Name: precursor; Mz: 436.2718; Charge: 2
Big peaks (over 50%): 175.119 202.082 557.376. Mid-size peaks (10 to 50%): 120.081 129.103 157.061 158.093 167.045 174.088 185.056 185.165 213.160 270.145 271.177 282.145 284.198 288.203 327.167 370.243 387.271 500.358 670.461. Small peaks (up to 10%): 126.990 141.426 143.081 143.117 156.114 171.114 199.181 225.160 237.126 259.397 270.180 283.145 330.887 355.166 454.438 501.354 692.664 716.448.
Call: SNLGIVLR
Probability: 99%
Modifications: none
Theoretical neutral mass: 870.5287 Da
Precursor error: +0.4 ppm
Backbone bonds with an ion: 6 of 7
Protein match: Putative minor fimbrial subunit PmfE (pmfE, P53522)
Location: 295-302
Measured neutral mass: 870.529 Da
Order not fixed by the main ion series: S1-N2
Explained peaks: [(143.117, "internal LG-28"), (158.093, "y1-17"), (171.114, "internal LG"), (174.088, "a2"), (175.119, "y1"), (185.056, "b2-17"), (185.165, "internal IV-28"), (202.082, "b2"), (213.160, "internal IV"), (270.180, "internal GIV"), (271.177, "y2-17"), (284.198, "internal LGI"), (288.203, "y2"), (370.243, "y3-17"), (387.271, "y3"), (500.358, "y4"), (557.376, "y5"), (670.461, "y6")]

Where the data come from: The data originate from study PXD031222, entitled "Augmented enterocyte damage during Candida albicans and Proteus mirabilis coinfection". The study's record names Candida albicans and Proteus mirabilis HI4320. The study asks why coinfection of enterocytes with Candida albicans and Proteus mirabilis causes more host cell damage than either microbe alone. For proteomics, P. mirabilis was grown in plain cell culture medium (KBM) or in Candida-conditioned KBM (CCM) for 5 h. Bacterial pellets (proteome) and supernatants (secretome) were analysed to compare hemolysin HpmA abundance. The sample: strain: HI4320; medium: KBM cell culture medium; treatment: none (unconditioned medium); time: 5 h. Enzyme: trypsin. Which instrument? Q Exactive HF.